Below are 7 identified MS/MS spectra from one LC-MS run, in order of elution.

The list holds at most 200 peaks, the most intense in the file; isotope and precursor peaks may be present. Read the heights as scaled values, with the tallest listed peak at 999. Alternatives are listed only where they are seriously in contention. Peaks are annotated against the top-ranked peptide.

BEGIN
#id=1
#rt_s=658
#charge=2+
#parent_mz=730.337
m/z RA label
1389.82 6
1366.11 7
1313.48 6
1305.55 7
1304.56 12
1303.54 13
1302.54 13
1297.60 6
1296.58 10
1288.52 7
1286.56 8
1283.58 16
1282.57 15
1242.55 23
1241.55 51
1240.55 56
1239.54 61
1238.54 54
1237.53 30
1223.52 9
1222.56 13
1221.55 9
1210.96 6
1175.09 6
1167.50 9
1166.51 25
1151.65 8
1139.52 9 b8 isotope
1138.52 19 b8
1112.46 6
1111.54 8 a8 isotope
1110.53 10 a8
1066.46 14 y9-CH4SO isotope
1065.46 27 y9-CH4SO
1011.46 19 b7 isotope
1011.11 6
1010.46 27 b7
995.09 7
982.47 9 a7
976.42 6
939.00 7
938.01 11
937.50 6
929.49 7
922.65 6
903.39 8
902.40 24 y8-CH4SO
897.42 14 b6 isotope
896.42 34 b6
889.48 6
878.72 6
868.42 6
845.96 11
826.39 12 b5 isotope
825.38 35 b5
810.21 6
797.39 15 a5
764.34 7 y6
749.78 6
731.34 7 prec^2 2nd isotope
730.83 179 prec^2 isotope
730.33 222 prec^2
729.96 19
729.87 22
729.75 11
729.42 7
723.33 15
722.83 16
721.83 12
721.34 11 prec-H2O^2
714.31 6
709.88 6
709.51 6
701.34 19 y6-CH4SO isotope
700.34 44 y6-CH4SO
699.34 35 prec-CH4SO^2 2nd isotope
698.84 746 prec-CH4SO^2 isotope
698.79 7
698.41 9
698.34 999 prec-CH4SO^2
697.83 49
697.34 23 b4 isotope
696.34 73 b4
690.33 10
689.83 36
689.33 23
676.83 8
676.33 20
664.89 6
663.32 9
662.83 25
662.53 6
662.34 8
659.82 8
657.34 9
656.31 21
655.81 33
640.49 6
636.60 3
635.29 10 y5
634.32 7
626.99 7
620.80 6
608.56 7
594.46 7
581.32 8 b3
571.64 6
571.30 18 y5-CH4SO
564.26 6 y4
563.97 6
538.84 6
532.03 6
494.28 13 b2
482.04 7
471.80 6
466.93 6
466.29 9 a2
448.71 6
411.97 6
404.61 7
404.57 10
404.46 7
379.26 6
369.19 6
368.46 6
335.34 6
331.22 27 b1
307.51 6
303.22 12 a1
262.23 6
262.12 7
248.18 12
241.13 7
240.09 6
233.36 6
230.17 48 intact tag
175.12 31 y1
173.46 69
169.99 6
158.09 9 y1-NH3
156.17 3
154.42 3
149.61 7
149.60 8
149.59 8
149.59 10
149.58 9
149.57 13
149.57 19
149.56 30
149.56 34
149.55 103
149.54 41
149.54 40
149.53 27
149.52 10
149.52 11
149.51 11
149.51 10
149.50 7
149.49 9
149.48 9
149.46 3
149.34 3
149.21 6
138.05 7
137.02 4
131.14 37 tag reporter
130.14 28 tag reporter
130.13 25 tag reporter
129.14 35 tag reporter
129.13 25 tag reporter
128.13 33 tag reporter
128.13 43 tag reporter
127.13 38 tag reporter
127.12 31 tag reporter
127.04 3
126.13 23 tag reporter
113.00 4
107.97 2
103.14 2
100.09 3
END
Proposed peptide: [+229.1629]-TYSDEANQM[+15.9949]R (good, 90%)
Mods: a TMT 6/10/11-plex tag on the N-terminus and oxidation on M9; Backbone bonds with an ion: 9 of 9; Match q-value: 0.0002; Precursor neutral mass: 1458.659 Da

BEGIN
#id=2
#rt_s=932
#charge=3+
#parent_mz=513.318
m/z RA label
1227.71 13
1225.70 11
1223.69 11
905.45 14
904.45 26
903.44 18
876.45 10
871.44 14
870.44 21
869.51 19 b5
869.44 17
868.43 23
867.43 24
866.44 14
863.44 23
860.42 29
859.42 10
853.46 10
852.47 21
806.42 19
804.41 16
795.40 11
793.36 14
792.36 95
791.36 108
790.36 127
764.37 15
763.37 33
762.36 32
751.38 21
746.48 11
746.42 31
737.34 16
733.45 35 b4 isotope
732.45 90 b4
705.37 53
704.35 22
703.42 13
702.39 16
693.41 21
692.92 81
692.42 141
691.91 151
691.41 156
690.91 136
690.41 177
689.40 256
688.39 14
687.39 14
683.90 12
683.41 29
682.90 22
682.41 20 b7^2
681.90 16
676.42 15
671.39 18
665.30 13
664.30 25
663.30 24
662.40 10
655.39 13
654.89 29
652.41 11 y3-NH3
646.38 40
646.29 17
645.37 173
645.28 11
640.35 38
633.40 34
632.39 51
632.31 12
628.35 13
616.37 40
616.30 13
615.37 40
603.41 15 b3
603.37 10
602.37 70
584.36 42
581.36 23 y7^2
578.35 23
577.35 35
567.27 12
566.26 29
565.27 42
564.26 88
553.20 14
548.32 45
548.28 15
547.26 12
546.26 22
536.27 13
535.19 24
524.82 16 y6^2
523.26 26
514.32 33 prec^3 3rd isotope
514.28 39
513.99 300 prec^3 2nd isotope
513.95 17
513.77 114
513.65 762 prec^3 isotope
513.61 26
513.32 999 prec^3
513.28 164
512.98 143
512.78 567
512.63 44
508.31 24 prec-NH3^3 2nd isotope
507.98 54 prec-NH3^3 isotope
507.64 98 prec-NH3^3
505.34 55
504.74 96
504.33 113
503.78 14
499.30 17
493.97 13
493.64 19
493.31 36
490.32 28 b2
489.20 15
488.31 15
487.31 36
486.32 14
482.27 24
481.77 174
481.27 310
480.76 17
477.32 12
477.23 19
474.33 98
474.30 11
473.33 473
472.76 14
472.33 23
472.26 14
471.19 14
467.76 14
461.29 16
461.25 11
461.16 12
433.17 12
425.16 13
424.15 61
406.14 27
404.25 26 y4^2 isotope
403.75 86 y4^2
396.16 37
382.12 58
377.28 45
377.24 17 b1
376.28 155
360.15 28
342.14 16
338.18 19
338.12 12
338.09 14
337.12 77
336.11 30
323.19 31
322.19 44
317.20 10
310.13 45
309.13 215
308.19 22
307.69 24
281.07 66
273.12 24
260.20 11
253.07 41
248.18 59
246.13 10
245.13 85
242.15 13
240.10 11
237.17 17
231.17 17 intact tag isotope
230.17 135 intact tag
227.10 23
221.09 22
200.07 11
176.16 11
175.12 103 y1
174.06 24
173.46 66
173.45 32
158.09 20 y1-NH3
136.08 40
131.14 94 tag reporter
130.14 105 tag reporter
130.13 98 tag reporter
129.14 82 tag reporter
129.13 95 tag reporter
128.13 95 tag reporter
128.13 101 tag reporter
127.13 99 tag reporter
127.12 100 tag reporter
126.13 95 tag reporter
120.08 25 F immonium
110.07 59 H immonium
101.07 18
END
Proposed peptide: [+229.1629]-FLLEHHK[+229.1629]R (good, 90%)
Mods: a TMT 6/10/11-plex tag on the N-terminus and a TMT 6/10/11-plex tag on K7; Backbone bonds with an ion: 6 of 7; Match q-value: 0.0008; Precursor neutral mass: 1536.932 Da
Looks chimeric with: [+229.1629]-SC[+57.0215]SPELQQK[+229.1629], 3+, precursor 512.28. Ions: y1 = 376.28, b2 = 477.23, y2 = 504.33, b3 = 564.26, y3 = 632.39, b5 = 790.36, b6 = 903.44

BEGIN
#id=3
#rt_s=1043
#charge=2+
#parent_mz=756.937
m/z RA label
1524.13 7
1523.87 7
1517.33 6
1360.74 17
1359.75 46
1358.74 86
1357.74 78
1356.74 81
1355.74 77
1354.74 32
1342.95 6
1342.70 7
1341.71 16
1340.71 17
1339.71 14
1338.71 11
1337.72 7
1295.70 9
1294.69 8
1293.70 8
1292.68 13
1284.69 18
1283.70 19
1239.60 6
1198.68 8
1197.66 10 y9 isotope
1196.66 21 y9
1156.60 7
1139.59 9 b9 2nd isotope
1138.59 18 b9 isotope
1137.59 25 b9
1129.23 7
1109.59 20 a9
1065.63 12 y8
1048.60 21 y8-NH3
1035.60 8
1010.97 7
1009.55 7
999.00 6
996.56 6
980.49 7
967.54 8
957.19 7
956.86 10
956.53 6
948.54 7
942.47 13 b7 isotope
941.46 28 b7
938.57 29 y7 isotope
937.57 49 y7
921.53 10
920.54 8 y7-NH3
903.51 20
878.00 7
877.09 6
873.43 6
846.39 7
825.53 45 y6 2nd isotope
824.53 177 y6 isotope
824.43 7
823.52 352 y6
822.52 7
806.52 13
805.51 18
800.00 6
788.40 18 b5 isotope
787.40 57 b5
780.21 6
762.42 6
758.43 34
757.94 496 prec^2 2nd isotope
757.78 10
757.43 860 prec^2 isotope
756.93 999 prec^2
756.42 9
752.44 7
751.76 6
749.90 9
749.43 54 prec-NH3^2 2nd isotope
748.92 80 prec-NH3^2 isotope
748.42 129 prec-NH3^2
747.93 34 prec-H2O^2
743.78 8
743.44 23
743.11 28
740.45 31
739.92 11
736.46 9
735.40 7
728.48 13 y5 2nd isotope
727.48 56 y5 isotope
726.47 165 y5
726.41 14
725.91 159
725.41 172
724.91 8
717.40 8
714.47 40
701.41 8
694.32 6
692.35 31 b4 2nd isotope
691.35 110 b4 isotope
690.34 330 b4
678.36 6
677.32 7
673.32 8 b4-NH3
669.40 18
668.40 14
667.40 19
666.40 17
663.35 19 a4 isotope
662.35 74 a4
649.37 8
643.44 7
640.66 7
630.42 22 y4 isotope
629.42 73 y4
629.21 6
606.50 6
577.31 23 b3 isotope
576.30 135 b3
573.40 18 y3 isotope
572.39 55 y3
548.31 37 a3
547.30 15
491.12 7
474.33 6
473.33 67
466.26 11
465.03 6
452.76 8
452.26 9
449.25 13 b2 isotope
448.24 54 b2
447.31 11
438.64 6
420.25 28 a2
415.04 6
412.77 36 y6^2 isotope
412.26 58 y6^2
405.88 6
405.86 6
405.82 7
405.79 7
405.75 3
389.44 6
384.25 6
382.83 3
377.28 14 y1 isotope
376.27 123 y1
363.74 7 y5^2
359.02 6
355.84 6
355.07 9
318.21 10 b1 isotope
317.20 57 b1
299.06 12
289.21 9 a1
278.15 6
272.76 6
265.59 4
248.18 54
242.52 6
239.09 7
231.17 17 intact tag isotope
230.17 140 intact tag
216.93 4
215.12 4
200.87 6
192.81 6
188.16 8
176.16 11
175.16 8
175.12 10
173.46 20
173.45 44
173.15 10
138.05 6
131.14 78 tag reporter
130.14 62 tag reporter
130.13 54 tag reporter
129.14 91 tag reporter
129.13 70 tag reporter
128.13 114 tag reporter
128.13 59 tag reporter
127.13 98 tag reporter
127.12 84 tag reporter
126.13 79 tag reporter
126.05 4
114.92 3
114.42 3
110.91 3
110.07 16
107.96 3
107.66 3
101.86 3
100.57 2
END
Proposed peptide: [+229.1629]-SMQNPPGPVK[+229.1629] (firm, 99%)
Mods: a TMT 6/10/11-plex tag on the N-terminus and a TMT 6/10/11-plex tag on K10; Backbone bonds with an ion: 8 of 9; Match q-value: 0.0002; Precursor neutral mass: 1511.859 Da

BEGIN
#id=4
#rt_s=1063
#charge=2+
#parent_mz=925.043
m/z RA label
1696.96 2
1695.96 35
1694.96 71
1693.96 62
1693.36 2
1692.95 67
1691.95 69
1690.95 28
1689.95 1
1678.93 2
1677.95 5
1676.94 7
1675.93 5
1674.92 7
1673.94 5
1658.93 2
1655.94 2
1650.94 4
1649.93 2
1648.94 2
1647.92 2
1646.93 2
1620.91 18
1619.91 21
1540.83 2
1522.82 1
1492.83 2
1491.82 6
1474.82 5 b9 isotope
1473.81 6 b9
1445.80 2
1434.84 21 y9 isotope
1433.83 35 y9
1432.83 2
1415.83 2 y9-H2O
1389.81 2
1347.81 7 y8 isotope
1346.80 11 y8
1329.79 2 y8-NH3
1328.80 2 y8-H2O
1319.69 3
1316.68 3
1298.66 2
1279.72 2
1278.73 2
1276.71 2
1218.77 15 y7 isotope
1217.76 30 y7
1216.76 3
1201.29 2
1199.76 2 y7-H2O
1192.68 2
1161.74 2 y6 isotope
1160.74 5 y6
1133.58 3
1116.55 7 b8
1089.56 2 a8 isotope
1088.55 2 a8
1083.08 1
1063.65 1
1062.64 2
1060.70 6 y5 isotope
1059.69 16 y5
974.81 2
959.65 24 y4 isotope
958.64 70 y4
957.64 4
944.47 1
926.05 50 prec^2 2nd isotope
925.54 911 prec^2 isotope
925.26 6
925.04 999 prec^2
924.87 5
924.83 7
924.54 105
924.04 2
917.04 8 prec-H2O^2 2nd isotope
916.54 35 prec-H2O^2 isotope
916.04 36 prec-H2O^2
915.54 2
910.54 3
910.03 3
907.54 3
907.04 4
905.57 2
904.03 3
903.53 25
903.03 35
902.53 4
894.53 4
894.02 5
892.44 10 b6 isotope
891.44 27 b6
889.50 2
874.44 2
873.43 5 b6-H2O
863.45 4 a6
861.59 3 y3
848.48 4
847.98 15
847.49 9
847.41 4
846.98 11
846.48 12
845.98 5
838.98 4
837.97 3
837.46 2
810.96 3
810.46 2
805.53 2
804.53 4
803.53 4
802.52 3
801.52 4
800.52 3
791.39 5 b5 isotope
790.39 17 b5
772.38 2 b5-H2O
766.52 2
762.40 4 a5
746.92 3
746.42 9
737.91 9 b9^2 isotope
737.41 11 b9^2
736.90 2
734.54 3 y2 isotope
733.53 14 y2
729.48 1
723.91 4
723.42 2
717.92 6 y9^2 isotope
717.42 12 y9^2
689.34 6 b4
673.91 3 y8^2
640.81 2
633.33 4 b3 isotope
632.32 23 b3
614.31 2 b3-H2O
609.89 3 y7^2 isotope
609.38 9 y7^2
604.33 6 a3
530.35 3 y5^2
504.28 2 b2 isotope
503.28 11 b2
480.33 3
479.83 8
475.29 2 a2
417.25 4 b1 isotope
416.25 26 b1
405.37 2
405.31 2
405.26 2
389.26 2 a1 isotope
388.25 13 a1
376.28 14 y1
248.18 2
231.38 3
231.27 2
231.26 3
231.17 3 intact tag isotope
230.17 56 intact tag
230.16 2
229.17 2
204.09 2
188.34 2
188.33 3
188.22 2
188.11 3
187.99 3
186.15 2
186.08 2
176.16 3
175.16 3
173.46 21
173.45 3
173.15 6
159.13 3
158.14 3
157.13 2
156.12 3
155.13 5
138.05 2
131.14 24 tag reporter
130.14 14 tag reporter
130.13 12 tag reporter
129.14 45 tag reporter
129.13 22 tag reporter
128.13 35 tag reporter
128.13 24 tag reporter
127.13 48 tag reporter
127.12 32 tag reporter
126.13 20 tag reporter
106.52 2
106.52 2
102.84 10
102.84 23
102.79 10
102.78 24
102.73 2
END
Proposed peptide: [+229.1629]-WSEGTTPQK[+229.1629]K[+229.1629] (firm, 99%)
Mods: a TMT 6/10/11-plex tag on the N-terminus, a TMT 6/10/11-plex tag on K9 and a TMT 6/10/11-plex tag on K10; Backbone bonds with an ion: 9 of 9; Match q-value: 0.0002; Precursor neutral mass: 1848.071 Da

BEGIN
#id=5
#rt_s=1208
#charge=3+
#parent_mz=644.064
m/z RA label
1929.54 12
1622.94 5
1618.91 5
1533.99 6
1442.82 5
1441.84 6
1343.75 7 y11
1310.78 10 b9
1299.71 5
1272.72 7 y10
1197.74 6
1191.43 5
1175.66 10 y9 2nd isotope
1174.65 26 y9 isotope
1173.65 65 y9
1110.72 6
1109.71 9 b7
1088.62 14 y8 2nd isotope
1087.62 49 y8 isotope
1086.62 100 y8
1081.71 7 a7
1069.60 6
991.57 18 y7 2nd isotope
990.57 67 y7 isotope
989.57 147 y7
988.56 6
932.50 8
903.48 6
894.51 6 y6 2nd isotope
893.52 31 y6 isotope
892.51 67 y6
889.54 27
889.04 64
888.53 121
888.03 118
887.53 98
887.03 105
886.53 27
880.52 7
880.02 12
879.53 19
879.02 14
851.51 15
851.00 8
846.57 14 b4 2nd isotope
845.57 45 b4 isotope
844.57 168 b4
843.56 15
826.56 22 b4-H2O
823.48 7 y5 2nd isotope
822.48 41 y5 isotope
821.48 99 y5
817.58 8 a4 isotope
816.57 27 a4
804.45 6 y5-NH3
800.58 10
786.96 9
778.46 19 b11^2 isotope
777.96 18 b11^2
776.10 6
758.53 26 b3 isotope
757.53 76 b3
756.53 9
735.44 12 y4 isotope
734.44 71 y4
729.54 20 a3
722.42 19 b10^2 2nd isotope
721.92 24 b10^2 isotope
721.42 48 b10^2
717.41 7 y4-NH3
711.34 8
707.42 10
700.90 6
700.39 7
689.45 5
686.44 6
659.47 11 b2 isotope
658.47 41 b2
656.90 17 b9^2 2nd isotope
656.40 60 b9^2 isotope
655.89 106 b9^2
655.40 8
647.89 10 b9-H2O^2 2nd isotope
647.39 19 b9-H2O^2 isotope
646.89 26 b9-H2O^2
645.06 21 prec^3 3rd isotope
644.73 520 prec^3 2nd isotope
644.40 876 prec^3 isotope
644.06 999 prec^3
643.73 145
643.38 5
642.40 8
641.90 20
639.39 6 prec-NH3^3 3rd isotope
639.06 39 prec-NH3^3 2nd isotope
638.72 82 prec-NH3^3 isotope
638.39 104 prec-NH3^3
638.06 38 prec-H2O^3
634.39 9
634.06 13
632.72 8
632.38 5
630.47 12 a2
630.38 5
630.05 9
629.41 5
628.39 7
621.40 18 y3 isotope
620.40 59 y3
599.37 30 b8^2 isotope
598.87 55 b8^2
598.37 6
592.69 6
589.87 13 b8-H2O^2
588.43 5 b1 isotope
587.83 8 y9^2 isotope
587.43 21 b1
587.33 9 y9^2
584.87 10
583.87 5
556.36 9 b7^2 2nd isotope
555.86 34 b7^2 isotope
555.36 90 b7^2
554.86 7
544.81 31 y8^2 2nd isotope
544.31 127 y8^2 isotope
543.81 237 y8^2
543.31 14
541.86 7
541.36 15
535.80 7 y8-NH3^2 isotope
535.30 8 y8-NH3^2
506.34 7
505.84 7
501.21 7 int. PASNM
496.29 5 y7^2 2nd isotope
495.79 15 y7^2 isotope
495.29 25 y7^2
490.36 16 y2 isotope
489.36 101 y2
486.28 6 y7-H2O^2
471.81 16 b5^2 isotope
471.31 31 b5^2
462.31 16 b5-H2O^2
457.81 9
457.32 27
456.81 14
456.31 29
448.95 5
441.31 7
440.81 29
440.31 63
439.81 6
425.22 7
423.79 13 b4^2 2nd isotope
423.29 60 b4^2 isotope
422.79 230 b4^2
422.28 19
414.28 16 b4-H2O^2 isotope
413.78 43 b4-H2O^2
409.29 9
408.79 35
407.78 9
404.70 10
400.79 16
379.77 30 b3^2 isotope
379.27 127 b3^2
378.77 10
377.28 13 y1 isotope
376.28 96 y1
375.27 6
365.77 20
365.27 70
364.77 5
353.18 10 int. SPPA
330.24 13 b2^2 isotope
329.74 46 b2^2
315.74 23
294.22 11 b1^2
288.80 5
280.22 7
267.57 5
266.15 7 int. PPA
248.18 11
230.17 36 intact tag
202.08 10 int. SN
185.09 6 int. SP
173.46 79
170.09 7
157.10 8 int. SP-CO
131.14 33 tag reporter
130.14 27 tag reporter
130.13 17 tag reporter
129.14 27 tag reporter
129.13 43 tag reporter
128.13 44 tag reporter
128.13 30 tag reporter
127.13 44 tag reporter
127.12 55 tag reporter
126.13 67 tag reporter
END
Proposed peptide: [+229.1629]-K[+229.1629]AVSPPASNMLK[+229.1629] (firm, 99%)
Mods: a TMT 6/10/11-plex tag on the N-terminus, a TMT 6/10/11-plex tag on K1 and a TMT 6/10/11-plex tag on K12; Backbone bonds with an ion: 11 of 11; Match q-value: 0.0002; Precursor neutral mass: 1929.170 Da

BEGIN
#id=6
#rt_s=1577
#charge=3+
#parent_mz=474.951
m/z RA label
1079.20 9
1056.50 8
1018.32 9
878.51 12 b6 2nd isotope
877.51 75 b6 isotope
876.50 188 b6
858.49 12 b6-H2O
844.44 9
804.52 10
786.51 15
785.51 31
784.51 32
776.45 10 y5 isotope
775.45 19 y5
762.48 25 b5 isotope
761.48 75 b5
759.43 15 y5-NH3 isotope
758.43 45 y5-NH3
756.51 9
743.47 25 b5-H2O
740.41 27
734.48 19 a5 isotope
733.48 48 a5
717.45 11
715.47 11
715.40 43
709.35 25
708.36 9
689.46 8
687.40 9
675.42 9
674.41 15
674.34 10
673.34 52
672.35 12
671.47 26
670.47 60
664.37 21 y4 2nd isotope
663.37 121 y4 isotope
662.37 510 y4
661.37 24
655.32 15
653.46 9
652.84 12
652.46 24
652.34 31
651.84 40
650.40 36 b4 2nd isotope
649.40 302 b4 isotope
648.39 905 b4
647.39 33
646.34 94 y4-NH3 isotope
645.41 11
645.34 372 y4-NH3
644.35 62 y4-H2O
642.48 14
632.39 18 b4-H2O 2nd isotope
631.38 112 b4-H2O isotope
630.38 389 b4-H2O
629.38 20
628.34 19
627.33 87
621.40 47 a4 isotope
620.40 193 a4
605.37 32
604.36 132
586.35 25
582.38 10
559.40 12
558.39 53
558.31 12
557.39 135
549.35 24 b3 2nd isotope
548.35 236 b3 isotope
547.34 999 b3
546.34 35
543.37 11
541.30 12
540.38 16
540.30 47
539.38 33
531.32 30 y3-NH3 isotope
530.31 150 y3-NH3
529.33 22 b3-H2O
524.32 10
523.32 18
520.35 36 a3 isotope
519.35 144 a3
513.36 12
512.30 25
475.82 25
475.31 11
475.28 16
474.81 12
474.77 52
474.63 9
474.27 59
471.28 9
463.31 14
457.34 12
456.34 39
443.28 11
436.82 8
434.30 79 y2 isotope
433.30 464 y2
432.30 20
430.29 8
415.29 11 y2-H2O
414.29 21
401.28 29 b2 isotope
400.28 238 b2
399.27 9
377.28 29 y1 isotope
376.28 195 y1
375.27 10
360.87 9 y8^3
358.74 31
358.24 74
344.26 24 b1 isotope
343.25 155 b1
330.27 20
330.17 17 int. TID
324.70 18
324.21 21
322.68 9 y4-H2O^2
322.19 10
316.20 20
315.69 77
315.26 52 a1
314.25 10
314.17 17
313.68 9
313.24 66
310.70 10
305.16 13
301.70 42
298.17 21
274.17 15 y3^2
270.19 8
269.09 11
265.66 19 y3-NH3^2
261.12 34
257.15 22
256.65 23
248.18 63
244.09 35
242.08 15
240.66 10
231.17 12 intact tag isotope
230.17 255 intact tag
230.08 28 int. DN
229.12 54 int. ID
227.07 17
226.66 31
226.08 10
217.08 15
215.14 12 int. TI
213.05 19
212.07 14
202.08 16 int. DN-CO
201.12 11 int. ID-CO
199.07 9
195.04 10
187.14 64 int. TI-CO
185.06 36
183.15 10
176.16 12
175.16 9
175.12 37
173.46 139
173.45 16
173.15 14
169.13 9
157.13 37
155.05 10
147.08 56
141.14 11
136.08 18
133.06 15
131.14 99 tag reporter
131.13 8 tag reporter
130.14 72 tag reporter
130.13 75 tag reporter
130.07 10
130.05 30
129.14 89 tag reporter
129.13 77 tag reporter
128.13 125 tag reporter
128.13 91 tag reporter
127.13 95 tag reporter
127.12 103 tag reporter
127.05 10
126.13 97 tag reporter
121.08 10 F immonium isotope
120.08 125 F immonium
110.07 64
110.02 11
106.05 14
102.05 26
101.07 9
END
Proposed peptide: [+229.1629]-LGFTIDNGK[+229.1629] (firm, 99%)
Mods: a TMT 6/10/11-plex tag on the N-terminus and a TMT 6/10/11-plex tag on K9; Backbone bonds with an ion: 8 of 8; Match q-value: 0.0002; Precursor neutral mass: 1421.831 Da

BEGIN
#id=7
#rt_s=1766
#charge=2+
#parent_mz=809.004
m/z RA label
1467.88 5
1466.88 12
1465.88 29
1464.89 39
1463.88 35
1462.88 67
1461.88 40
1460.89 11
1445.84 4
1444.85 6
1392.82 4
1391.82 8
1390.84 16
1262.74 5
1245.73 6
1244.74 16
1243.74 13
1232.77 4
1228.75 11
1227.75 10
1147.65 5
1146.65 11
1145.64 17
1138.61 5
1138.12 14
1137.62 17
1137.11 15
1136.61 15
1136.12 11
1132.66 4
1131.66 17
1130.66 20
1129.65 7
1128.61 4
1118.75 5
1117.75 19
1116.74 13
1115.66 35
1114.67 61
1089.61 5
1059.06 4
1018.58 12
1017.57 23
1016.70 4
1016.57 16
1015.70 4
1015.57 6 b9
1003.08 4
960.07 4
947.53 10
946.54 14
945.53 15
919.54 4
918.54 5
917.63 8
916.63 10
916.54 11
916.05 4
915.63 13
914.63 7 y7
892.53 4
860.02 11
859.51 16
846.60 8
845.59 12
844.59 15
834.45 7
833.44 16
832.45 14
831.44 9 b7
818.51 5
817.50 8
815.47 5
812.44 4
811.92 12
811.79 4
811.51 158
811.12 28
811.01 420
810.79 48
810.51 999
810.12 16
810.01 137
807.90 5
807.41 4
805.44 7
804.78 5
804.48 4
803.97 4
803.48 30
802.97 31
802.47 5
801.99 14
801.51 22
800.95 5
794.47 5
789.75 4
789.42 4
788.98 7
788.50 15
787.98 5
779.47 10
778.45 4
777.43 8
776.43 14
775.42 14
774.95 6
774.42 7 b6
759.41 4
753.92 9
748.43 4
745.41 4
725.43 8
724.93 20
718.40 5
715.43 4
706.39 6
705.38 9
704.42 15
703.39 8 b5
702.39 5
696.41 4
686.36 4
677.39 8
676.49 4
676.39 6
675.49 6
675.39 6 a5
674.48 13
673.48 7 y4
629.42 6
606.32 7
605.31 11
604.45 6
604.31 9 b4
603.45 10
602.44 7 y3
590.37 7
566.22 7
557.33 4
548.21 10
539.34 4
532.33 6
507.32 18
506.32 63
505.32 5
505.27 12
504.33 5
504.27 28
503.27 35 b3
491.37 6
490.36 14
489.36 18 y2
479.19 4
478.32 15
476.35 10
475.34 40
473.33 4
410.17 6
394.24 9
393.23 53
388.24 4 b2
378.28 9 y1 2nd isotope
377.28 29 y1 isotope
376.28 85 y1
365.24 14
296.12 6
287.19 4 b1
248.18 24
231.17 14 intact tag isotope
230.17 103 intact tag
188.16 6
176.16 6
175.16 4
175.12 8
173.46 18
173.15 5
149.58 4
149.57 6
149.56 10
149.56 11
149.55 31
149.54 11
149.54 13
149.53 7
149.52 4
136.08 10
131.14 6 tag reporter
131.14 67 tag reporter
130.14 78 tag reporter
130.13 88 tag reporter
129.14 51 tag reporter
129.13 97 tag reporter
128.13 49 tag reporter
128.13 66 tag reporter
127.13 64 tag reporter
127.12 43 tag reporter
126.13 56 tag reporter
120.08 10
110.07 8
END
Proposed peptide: [+229.1629]-GTDTVAGLALIK[+229.1629] (good, 90%)
Mods: a TMT 6/10/11-plex tag on the N-terminus and a TMT 6/10/11-plex tag on K12; Backbone bonds with an ion: 11 of 11; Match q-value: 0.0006; Precursor neutral mass: 1615.993 Da

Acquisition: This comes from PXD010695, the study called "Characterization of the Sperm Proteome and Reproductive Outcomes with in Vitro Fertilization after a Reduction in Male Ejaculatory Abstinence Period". The sample was prepared from Homo sapiens. The sample: material: sperm from semen; clinical group: normal. Peptides were generated by digestion with trypsin. Instrument = Orbitrap Fusion; fragmentation = HCD.